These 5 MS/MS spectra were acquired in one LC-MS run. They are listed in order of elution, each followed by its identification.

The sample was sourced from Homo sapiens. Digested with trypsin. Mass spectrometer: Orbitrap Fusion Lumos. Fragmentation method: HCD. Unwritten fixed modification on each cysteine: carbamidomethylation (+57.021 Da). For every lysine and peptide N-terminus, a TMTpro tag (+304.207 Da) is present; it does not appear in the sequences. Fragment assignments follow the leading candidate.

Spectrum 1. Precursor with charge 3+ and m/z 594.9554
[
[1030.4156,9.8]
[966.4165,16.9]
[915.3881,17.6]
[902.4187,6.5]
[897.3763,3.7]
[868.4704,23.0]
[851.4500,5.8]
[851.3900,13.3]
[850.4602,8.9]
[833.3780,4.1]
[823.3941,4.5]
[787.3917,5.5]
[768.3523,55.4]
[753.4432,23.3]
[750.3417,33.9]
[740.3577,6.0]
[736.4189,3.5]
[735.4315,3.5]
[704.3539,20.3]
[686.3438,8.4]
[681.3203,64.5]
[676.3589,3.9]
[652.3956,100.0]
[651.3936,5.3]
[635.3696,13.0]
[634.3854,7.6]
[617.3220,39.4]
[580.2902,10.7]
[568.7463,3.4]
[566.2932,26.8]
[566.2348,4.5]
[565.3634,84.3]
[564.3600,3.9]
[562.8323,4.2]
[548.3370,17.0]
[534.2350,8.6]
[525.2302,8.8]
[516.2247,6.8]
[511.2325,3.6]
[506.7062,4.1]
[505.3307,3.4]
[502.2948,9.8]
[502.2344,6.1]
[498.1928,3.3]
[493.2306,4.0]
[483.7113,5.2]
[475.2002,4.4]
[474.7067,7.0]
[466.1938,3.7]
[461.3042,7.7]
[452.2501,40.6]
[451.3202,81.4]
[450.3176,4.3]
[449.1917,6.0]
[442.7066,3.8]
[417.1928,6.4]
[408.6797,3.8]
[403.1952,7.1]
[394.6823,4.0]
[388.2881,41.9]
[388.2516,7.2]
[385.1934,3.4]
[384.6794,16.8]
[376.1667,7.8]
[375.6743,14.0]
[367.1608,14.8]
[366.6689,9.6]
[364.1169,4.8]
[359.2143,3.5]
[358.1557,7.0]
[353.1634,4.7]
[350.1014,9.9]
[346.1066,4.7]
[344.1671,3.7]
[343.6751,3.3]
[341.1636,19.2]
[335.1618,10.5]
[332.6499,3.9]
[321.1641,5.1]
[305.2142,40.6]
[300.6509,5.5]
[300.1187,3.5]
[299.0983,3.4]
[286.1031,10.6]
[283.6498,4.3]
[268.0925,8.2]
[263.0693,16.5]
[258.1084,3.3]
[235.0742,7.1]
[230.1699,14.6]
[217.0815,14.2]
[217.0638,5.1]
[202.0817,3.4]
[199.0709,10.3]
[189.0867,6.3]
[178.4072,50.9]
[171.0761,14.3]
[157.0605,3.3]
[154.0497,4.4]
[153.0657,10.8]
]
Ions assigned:
171.0761	int(TS-H2O)
189.0867	int(TS)
199.0709	int(DT-H2O)
202.0817	int(SN)
217.0638	int(SM[+15.9949]-H2O)
217.0815	int(DT)
235.0742	int(SM[+15.9949])
263.0693	int(M[+15.9949]D)
305.2142	cleaved tag
346.1066	int(M[+15.9949]DT-H2O)
350.1014	int(DSM[+15.9949])
364.1169	int(M[+15.9949]DT)
451.3202	y1
452.2501	b1
502.2948	b2-CH4SO
548.3370	y2-NH3
565.3634	y2
566.2932	b2
617.3220	b3-CH4SO
634.3854	y3-H2O
635.3696	y3-NH3
652.3956	y3
681.3203	b3
704.3539	b4-CH4SO
735.4315	y4-H2O
736.4189	y4-NH3
740.3577	a4
750.3417	b4-H2O
753.4432	y4
768.3523	b4
850.4602	y5-H2O
851.3900	b5-CH4SO
851.4500	y5-NH3
868.4704	y5
897.3763	b5-H2O
915.3881	b5
966.4165	b6-CH4SO
1030.4156	b6
Ranking: {"M[+15.9949]NDSM[+15.9949]DTSNK": "99%"}

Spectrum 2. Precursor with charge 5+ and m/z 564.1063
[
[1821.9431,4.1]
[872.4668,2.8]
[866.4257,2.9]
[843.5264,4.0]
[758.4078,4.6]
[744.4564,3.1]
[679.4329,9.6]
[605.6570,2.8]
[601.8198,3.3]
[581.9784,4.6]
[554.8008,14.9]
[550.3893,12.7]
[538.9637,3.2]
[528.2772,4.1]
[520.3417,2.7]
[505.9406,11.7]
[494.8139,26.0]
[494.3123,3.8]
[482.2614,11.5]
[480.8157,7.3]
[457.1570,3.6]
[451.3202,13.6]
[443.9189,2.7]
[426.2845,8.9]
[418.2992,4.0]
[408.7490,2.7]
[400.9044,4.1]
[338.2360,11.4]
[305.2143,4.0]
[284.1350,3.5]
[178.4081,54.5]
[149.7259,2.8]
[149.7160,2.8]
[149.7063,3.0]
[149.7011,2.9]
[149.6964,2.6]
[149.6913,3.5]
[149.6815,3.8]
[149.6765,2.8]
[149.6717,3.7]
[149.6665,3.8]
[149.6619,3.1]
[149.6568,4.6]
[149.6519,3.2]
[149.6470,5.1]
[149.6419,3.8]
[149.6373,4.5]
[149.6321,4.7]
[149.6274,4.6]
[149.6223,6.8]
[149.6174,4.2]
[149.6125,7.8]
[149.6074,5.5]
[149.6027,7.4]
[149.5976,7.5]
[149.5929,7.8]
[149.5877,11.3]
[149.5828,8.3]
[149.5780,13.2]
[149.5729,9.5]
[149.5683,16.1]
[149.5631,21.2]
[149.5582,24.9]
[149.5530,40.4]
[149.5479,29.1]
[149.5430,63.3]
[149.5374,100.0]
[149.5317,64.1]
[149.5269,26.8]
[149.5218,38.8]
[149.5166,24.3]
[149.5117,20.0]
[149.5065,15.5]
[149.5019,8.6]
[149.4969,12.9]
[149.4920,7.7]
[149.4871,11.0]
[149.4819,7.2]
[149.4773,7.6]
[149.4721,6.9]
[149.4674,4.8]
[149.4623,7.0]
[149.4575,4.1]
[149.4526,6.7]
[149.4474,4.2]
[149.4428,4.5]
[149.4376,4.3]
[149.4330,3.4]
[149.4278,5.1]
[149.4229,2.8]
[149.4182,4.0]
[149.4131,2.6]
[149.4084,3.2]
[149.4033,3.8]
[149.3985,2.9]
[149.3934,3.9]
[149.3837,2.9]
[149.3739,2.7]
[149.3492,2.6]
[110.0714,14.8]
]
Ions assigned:
110.0714	imm H
305.2143	cleaved tag
400.9044	b5+++
408.7490	y4++
426.2845	b2++
443.9189	b6+++
451.3202	y1
482.2614	b7+++
494.8139	b3++
505.9406	b8+++
538.9637	b9+++
550.3893	y2
581.9784	b10+++
601.8198	y8++
605.6570	b11+++
679.4329	y3
758.4078	b8++
866.4257	y13++
872.4668	b10++
Ranking: {"NKHPDEDAVEAEGHEVK": "90%"}

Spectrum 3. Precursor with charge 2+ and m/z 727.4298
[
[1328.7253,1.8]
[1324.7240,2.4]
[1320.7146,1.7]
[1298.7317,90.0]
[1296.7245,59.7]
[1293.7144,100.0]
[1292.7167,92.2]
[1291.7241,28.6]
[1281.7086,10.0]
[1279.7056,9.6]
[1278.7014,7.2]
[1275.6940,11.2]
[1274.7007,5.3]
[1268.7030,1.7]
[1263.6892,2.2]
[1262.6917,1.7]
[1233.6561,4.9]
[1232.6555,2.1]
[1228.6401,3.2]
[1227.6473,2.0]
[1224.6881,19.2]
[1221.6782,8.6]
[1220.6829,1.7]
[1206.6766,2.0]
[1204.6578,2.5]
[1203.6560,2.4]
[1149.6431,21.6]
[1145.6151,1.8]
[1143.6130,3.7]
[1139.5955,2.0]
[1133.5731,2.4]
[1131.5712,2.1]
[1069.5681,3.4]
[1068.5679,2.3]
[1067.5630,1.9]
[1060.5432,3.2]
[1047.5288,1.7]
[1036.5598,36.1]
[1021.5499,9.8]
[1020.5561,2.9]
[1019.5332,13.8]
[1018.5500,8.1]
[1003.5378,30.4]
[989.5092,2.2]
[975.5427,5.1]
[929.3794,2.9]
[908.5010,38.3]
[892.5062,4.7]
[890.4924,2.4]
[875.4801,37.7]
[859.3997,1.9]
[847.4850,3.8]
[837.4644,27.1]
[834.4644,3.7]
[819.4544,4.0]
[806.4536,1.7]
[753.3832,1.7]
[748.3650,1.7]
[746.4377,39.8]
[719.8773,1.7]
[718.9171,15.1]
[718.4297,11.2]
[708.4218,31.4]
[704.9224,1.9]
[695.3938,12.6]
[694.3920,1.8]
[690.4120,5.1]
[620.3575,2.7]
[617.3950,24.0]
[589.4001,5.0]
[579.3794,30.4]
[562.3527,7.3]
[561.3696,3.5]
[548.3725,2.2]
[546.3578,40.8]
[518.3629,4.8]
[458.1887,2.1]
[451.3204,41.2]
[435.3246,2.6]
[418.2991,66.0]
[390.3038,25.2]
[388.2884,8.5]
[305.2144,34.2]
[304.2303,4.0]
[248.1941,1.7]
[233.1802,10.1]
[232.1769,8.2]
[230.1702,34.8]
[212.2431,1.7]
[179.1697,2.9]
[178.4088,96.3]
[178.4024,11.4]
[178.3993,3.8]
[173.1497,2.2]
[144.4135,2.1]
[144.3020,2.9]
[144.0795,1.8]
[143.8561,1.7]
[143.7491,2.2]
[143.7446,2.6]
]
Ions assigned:
305.2144	cleaved tag
390.3038	a1
418.2991	b1
451.3204	y1
458.1887	int(QAEE)
518.3629	a2
546.3578	b2
561.3696	y2-H2O
562.3527	y2-NH3
579.3794	y2
589.4001	a3
617.3950	b3
690.4120	y3-H2O
708.4218	y3
718.4297	p-H2O++
718.9171	p-NH3++
746.4377	b4
819.4544	y4-H2O
837.4644	y4
847.4850	a5
875.4801	b5
890.4924	y5-H2O
908.5010	y5
975.5427	a6
1003.5378	b6
1018.5500	y6-H2O
1019.5332	y6-NH3
1036.5598	y6
Ranking: {"LQAEEQK": "99%"}

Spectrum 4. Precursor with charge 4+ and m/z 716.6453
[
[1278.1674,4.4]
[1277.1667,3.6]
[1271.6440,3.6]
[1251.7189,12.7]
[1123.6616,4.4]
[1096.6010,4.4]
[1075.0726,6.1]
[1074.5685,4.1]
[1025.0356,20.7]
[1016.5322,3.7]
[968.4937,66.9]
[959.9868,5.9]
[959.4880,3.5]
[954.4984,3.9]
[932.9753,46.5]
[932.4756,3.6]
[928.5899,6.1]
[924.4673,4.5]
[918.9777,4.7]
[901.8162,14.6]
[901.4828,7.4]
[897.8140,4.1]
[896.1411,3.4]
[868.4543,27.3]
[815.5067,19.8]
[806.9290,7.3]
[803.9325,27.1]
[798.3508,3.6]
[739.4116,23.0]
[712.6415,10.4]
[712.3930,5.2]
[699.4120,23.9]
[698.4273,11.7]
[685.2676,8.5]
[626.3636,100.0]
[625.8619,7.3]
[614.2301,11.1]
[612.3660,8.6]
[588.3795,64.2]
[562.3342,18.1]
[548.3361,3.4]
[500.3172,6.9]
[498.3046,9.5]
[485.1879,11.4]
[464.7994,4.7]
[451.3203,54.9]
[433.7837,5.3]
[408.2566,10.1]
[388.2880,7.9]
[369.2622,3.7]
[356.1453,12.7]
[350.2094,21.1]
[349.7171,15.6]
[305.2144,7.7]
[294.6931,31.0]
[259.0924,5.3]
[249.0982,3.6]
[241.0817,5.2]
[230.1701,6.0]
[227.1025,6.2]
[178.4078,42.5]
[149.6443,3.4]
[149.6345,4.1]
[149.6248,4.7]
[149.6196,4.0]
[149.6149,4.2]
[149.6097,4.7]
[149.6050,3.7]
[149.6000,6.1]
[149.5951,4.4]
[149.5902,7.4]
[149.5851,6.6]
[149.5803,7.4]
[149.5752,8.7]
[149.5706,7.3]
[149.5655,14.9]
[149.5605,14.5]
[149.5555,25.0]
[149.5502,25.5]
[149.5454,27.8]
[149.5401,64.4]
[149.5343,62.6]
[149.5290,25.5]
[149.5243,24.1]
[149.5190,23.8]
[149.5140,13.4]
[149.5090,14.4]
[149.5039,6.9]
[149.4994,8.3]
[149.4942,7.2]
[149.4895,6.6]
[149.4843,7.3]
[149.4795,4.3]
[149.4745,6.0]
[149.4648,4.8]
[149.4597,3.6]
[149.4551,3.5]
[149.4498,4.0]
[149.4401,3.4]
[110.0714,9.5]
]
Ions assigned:
110.0714	imm H
227.1025	int(PE)
241.0817	int(EE-H2O)
259.0924	int(EE)
294.6931	y2++
305.2144	cleaved tag
350.2094	y3-NH3++
356.1453	int(PEE)
369.2622	b1++
408.2566	y4++
433.7837	b2++
451.3203	y1
464.7994	y5++
485.1879	int(PEEE)
498.3046	b3++
500.3172	y6++
562.3342	b4++
588.3795	y2
614.2301	int(PEEEE)
626.3636	b5++
685.2676	int(PEEEEA)
698.4273	y3-H2O
699.4120	y3-NH3
712.3930	p-NH3++++
712.6415	p-NH3++++ iso1
739.4116	b7++
803.9325	b8++
806.9290	y11++
815.5067	y4
868.4543	b9++
924.4673	b10-NH3++
928.5899	y5
932.9753	b10++
959.4880	b11-H2O++
959.9868	b11-NH3++
968.4937	b11++
1016.5322	b12-NH3++
1025.0356	b12++
1074.5685	b13++
1075.0726	b13++ iso1
1123.6616	b4
1251.7189	b5
Ranking: {"KEEQQPEEEEALVQHK": "99%"}

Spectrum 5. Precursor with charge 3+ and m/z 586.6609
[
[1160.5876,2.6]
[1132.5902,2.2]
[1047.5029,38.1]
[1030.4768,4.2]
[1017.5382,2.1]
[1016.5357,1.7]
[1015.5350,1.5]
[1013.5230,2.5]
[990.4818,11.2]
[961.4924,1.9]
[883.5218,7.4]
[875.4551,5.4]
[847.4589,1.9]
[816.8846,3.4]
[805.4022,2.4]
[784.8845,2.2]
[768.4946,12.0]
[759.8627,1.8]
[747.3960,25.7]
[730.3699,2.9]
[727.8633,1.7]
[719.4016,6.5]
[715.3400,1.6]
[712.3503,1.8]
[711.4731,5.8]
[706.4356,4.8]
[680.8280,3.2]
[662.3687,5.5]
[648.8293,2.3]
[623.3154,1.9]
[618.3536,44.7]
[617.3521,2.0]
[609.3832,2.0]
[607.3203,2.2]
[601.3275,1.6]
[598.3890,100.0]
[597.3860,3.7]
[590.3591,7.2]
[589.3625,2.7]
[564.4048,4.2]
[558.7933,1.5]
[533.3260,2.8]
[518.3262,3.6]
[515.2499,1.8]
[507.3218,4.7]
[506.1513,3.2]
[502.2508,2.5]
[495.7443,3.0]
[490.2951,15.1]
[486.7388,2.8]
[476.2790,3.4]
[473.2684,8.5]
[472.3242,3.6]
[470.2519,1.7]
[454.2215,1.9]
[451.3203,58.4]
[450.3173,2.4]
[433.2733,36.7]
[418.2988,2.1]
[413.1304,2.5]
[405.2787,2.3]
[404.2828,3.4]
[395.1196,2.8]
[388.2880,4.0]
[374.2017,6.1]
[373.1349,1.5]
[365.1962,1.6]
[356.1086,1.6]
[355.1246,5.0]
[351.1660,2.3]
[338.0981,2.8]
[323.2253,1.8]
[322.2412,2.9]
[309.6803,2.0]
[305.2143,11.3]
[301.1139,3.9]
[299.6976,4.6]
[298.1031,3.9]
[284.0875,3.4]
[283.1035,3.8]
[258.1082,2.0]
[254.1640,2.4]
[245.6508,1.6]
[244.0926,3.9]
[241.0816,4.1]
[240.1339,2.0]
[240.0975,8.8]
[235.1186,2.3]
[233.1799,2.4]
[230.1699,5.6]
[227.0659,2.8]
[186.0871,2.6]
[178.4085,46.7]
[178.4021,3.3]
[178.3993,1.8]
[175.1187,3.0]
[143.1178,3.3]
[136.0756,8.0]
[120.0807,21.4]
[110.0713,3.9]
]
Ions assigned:
120.0807	imm F
186.0871	int(GQ)
240.0975	int(QE-H2O)
244.0926	int(QD)
258.1082	int(QE)
299.6976	y2++
301.1139	int(QDG)
305.2143	cleaved tag
355.1246	int(EQD-H2O)
373.1349	int(EQD)
405.2787	a1
433.2733	b1
451.3203	y1
473.2684	b2-NH3
490.2951	b2
590.3591	a3
598.3890	y2
601.3275	b3-NH3
618.3536	b3
711.4731	y3
719.4016	a4
730.3699	b4-NH3
747.3960	b4
768.4946	y4
847.4589	a5
875.4551	b5
883.5218	y5
990.4818	b6
1030.4768	b7-NH3
1047.5029	b7
1132.5902	a8
1160.5876	b8
Ranking: {"QGQEQDGIFK": "99%"}